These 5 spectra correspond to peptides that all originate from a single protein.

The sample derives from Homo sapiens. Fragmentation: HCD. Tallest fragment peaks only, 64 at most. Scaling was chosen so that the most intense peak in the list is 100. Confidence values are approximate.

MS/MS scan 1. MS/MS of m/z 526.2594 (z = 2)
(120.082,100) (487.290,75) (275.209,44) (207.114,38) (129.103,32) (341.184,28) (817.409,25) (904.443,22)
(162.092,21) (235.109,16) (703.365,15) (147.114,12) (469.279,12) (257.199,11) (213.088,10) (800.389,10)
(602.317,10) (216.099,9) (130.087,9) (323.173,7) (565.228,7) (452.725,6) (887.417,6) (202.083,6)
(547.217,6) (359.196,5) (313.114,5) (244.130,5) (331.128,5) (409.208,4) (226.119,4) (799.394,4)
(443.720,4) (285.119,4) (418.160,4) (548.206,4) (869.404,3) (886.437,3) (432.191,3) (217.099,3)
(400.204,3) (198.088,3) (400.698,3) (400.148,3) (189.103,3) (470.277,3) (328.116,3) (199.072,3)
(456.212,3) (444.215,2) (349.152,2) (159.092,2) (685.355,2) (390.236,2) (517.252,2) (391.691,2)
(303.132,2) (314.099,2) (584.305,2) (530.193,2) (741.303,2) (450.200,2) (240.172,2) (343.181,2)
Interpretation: FSNTDPDKK
ID confidence: 0.99
Close rivals: none found
Peaks accounted for: immonium F at 120.08 | y_1-18 at 129.10 | y_1-17 at 130.09 | y_1 at 147.11 | int. NT-18 at 198.09 | int. SN at 202.08 | a_2 at 207.11 | int. DP at 213.09 | int. NT at 216.10 | b_2-18 at 217.10 | b_2 at 235.11 | int. DK at 244.13 | y_2-18 at 257.20 | y_2 at 275.21 | int. SNT-18 at 285.12 | int. SNT at 303.13 | int. NTD-18 at 313.11 | int. DPD at 328.12 | int. NTD at 331.13 | int. PDK at 341.18 | y_6-18^2+ at 343.18 | b_3 at 349.15 | y_3 at 390.24 | y_7-18^2+ at 400.20 | y_7-17^2+ at 400.70 | y_7^2+ at 409.21 | int. SNTD at 418.16 | b_4-18 at 432.19 | y_8-18^2+ at 443.72 | y_8-17^2+ at 444.22 | b_4 at 450.20 | y_8^2+ at 452.73 | int. DPDK at 456.21 | y_4-18 at 469.28 | y_4 at 487.29 | prec-18^2+ at 517.25 | b_5-18 at 547.22 | b_5-17 at 548.21 | b_5 at 565.23 | y_5-18 at 584.31 | y_5 at 602.32 | y_6-18 at 685.36 | y_6 at 703.37 | y_7-18 at 799.39 | y_7-17 at 800.39 | y_7 at 817.41 | y_8-18 at 886.44 | y_8-17 at 887.42 | y_8 at 904.44

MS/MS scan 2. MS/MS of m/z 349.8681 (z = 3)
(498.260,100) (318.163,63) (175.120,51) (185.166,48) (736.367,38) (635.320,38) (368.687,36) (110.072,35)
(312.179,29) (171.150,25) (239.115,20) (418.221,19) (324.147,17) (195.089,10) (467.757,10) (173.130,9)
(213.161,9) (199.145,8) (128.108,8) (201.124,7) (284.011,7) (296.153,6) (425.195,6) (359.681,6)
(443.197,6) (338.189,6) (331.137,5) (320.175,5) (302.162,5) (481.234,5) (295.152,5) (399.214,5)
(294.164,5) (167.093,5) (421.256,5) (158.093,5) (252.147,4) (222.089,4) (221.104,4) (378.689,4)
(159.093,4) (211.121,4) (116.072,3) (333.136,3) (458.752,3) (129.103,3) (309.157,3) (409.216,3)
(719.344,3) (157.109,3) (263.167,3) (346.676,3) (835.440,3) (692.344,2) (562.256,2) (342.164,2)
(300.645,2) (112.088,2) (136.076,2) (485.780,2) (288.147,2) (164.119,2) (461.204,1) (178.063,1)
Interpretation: IVVTHWHR
ID confidence: 0.99
Close rivals: none found
Peaks accounted for: immonium H at 110.07 | immonium R-17 at 112.09 | y_1-18 at 157.11 | y_1-17 at 158.09 | immonium W at 159.09 | int. VV-28 at 171.15 | int. VT-28 at 173.13 | y_1 at 175.12 | a_2 at 185.17 | int. VV at 199.15 | int. VT at 201.12 | int. TH-28 at 211.12 | b_2 at 213.16 | int. TH-18 at 221.10 | int. TH at 239.12 | y_2-17 at 295.15 | int. HW-28 at 296.15 | y_2 at 312.18 | y_4^2+ at 318.16 | int. HW at 324.15 | y_5-18^2+ at 359.68 | y_5^2+ at 368.69 | y_6-18^2+ at 409.22 | y_6^2+ at 418.22 | int. THW at 425.20 | y_7-18^2+ at 458.75 | int. HWH at 461.20 | y_7^2+ at 467.76 | y_3-17 at 481.23 | y_3 at 498.26 | int. THWH at 562.26 | y_4 at 635.32 | y_5-17 at 719.34 | y_5 at 736.37 | y_6 at 835.44

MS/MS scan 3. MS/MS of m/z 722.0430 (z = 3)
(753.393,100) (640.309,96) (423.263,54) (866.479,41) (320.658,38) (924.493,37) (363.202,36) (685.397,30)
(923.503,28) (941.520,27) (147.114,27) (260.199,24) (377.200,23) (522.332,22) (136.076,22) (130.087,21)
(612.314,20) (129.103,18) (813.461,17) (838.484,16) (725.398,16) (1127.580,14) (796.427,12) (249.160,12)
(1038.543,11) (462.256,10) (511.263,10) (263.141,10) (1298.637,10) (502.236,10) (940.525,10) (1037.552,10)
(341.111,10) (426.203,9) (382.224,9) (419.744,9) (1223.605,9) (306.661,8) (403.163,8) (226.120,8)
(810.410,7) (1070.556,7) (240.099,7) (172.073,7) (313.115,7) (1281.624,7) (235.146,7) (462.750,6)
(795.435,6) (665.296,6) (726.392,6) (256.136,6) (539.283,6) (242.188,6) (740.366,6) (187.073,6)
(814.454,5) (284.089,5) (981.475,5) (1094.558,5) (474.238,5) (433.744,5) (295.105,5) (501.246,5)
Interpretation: PQREEIIGNGEQQYVYLK
ID confidence: 0.99
Close rivals: none found
Peaks accounted for: y_1-18 at 129.10 | y_1-17 at 130.09 | immonium Y at 136.08 | y_1 at 147.11 | int. GN at 172.07 | int. GE at 187.07 | b_2 at 226.12 | int. YV-28 at 235.15 | y_2-18 at 242.19 | b_4^2+ at 256.14 | y_2 at 260.20 | int. YV at 263.14 | b_5^2+ at 320.66 | b_6^2+ at 377.20 | b_3 at 382.22 | y_3 at 423.26 | int. YVY at 426.20 | b_7^2+ at 433.74 | b_8^2+ at 462.26 | y_7-17^2+ at 462.75 | b_4 at 511.26 | y_4 at 522.33 | b_11^2+ at 612.31 | b_5 at 640.31 | y_5 at 685.40 | a_6 at 725.40 | b_13^2+ at 740.37 | b_6 at 753.39 | y_6-17 at 796.43 | y_6 at 813.46 | a_7 at 838.48 | b_7 at 866.48 | b_8 at 923.50 | y_7-17 at 924.49 | y_7 at 941.52 | b_9 at 1037.55 | y_8 at 1070.56 | b_10 at 1094.56 | y_9 at 1127.58 | b_11 at 1223.61 | y_11-17 at 1281.62 | y_11 at 1298.64

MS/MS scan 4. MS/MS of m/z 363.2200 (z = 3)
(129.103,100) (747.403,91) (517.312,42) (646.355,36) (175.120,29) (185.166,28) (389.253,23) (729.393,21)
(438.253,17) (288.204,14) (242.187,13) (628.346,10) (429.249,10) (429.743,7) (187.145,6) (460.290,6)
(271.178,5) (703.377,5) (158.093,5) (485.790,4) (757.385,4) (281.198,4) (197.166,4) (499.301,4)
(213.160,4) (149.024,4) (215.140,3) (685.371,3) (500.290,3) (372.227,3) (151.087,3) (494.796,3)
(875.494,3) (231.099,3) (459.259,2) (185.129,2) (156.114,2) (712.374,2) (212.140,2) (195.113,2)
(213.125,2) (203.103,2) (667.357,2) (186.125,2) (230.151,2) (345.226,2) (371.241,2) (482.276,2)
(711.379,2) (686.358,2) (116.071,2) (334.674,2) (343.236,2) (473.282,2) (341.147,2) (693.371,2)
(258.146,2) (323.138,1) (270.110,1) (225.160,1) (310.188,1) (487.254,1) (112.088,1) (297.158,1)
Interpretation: VIKTEGATLR
ID confidence: 0.90
Close rivals: none found
Peaks accounted for: immonium R-17 at 112.09 | y_1-17 at 158.09 | y_1 at 175.12 | a_2 at 185.17 | y_3-18^2+ at 186.13 | int. TL-28 at 187.15 | int. TE-28 at 203.10 | int. KT-18 at 212.14 | b_2 at 213.16 | int. TL at 215.14 | int. KT at 230.15 | int. TE at 231.10 | int. IK at 242.19 | y_2-17 at 271.18 | y_2 at 288.20 | int. IKT at 343.24 | y_3-18 at 371.24 | y_3-17 at 372.23 | y_3 at 389.25 | y_8-18^2+ at 429.25 | y_8-17^2+ at 429.74 | y_8^2+ at 438.25 | y_4 at 460.29 | y_9-18^2+ at 485.79 | y_9^2+ at 494.80 | y_5-18 at 499.30 | y_5-17 at 500.29 | y_5 at 517.31 | y_6-18 at 628.35 | y_6 at 646.36 | y_7-18 at 729.39 | y_7 at 747.40 | y_8 at 875.49

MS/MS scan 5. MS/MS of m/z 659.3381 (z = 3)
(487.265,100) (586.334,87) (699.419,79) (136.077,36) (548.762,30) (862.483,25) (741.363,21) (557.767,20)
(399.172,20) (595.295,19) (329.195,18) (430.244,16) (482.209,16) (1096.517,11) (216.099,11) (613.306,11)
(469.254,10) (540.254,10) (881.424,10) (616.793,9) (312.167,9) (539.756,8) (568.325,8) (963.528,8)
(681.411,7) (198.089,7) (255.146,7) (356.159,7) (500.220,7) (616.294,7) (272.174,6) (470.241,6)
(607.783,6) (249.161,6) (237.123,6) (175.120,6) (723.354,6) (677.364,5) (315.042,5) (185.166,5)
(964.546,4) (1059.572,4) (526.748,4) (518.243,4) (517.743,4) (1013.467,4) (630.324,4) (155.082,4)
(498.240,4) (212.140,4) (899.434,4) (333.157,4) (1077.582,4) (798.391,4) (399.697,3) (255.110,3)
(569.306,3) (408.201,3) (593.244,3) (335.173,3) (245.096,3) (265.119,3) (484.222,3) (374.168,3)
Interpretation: PGPM(ox)TLQGTNTYLVGTGPR
ID confidence: 0.99
Close rivals: none found
Peaks accounted for: immonium Y at 136.08 | b_2 at 155.08 | y_1 at 175.12 | int. TN-18 at 198.09 | int. TN at 216.10 | int. TY-28 at 237.12 | int. PM(ox) at 245.10 | y_2-17 at 255.15 | int. TY at 265.12 | y_2 at 272.17 | y_3-17 at 312.17 | y_3 at 329.20 | b_4-64 at 335.17 | int. GTNT at 374.17 | b_4 at 399.17 | y_4 at 430.24 | y_5-18 at 469.25 | y_5-17 at 470.24 | b_5-18 at 482.21 | y_5 at 487.27 | b_5 at 500.22 | y_6-18 at 568.33 | y_6-17 at 569.31 | y_6 at 586.33 | b_6-18 at 595.30 | b_6 at 613.31 | b_7-64 at 677.36 | y_7-18 at 681.41 | y_7 at 699.42 | b_7-18 at 723.35 | b_7 at 741.36 | b_8 at 798.39 | y_8 at 862.48 | b_9-18 at 881.42 | b_9 at 899.43 | y_9 at 963.53 | y_10-18 at 1059.57 | y_10 at 1077.58 | b_11-18 at 1096.52

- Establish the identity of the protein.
  Endoribonuclease LACTB2 (LACTB2, Q53H82).

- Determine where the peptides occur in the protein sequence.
  PGPMTLQGTNTYLVGTGPR (23-41), IVVTHWHR (73-80), PQREEIIGNGEQQYVYLK (108-125), VIKTEGATLR (129-138), FSNTDPDKK (275-283).

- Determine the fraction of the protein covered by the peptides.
  64/288 residues (22%).